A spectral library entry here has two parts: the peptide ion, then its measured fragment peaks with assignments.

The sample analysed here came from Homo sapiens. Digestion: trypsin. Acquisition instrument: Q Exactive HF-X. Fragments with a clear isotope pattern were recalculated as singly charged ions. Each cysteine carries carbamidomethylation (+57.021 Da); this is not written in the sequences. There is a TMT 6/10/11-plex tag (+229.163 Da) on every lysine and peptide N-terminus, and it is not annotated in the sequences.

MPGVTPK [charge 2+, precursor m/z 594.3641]
230.1708 100 tag ion
473.3294 50 y2
361.2114 36 b1
1187.7273 30 parent
333.2164 30 a1
827.5208 28 y6
376.2764 18 y1
110.0714 17
574.3773 10 y3
1031.6108 9
764.3797 7
155.0818 7 int PG
173.1500 6
175.1193 6
715.4025 6 b5
1029.6036 6
614.3547 5 b4
188.1600 5
530.3514 5
730.4683 5 y5
176.1600 5
254.1506 4 int PGV
186.1533 4
515.2855 4 b3
586.3596 3 a4
520.3306 3
650.3361 3
136.0760 3
175.1566 3
316.2028 3
355.1982 3 int PGVT
337.1877 3
120.0810 3
248.1813 2
856.4138 2
329.2383 2
319.2104 2
229.1674 2
301.2441 2
318.2134 2
672.4022 2
783.4943 2
458.2838 2
345.1977 2
670.3948 2
874.4459 2
229.1868 2
158.0927 2
556.3658 2 y3-H2O
358.2294 2
463.3084 2
619.3982 2
313.2445 2
671.3837 1
226.1554 1
617.3843 1
673.4457 1 y4
214.7760 1
958.5664 1
799.4505 1
416.2347 1
626.3708 1
767.4711 1
156.1237 1
Assignment confidence: almost certain

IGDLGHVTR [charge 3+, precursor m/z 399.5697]
110.0715 100 imm(H)
230.1709 99 tag ion
515.3040 96 b3
375.2360 54 y3
175.1194 53 y1
376.2766 31
569.3170 29 y5
799.5466 27
256.6513 25 y4++
826.5399 25
276.1674 23 y2
685.4099 22 b5
969.6427 19
195.0882 17 int GH
921.5560 16
253.0938 16
157.1259 15
1196.7332 15
689.4804 15
512.2950 13 y4
221.1290 13
660.4817 13
1039.6057 11
120.0810 11
158.0928 11 y1-NH3
628.3884 10 b4
343.2552 10 b1
229.0826 10
209.1403 9 int HV-CO
237.1352 9 int HV
759.5059 9
167.0933 8 int GH-CO
259.1404 8 y2-NH3
1041.6115 8
386.2608 8
828.6088 8
413.2720 8
315.2601 7 a1
344.7424 7
443.3190 7
872.5902 7
116.0709 6
104.0530 6
418.2309 6
658.4667 6
366.1780 6
211.1448 5
201.1238 5 int VT
313.2443 5
927.6768 5
112.0871 5 imm(R-NH3)
294.1567 5 int GHV
489.3607 5
899.6824 5
330.2708 5
118.0500 5
854.4509 5 y8
1049.6333 5
115.0869 5
136.0761 4
523.3429 4
248.1815 4
178.0616 4
805.5357 4
Assignment confidence: almost certain

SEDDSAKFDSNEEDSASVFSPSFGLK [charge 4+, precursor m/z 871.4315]
877.5375 100 y6
1453.7262 85 b9
2255.0068 79 b17-H2O
546.3829 71 y3
376.2769 70 y1
2027.9159 63 b14
120.0811 62 imm(F)
230.1710 55 tag ion
1191.6295 53 b7
1783.8435 48 b12
693.4521 35 y4
1912.8881 32 b13
1654.8007 31 b11
1338.6984 29 b8
964.5701 29 y7
780.4846 27 y5
2273.0171 24 b17
676.3008 24 b4
489.3613 23 y2
2114.9475 22 b15
185.0926 21 int SP
1540.7598 21 b10
2096.9363 20 b15-H2O
1111.6387 19 y8
2185.9836 19 b16
110.0715 17
157.0976 16 int SP-CO
561.2735 16 b3
167.0820 11 int SP-H2O
2245.0232 10 a17
235.1084 10 int FS
901.4966 10
2167.9734 10 b16-H2O
1755.8569 10 a12
2236.9905 10
2009.9011 9 b14-H2O
2354.0769 9 b18-H2O
228.0986 9
207.1135 8 int FS-CO
254.1155 8 int SPS-H2O
1765.8293 8 b12-H2O
1243.6514 8
102.0552 7 imm(E)
2157.9883 7 a16
314.1523 7
175.1195 7
1530.7651 6
136.0761 6
203.0668 6 int DS
1884.8927 6 a13
1163.6350 5 a7
159.1133 5
248.1816 5
446.2463 5 b2
603.4042 5
173.1502 5
2372.0879 5 b18
655.8526 5
763.3333 5 b5
859.5275 4 y6-H2O
159.0769 4 int SA
762.4736 4 y5-H2O
272.1249 4 int SPS
1435.7164 4 b9-H2O
Assignment confidence: almost certain

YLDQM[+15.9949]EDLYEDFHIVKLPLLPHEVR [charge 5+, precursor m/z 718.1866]
230.1709 100 tag ion
621.3464 59 b3
1697.0885 56
110.0715 41 imm(H)
136.0760 40 imm(Y)
933.5118 38
960.5659 38 y8
1269.8798 38
1626.0507 36
1435.8483 35
570.3823 34
1826.1322 34
1555.0142 33
1455.9441 33
637.3430 29 y5
120.0810 29 imm(F)
749.4054 28 b4
2153.2559 28 y16-H2O
1529.9775 27 y11
175.1194 24 y1
393.2345 24 b1
3433.0620 21
376.2764 20
3510.0366 20
506.3191 19 b2
2520.4734 19
1643.0607 18 y12
274.1882 17 y2
456.3368 16
2870.3315 16
3268.9109 16
831.2852 15
343.2551 15
3380.9961 14
1939.2142 14
3994.2654 13
830.8833 13
699.4254 12
102.0551 12 imm(E)
1430.9113 12 y10
201.1240 11
248.1815 11
630.4039 11
1076.5117 11 b7-CH4SO
831.4869 10
1780.1202 10 y13
3736.1179 10
831.0846 10
830.6839 9
570.4182 9 int IVK
1046.5957 9
2256.2153 9
782.4626 9
101.0711 9 imm(Q)
272.1725 8
442.3236 8
229.1189 8
927.6412 8
3436.0662 8
285.1357 8
638.3785 8
2157.1499 8
1073.6512 8 y9
1384.9139 8
Assignment confidence: almost certain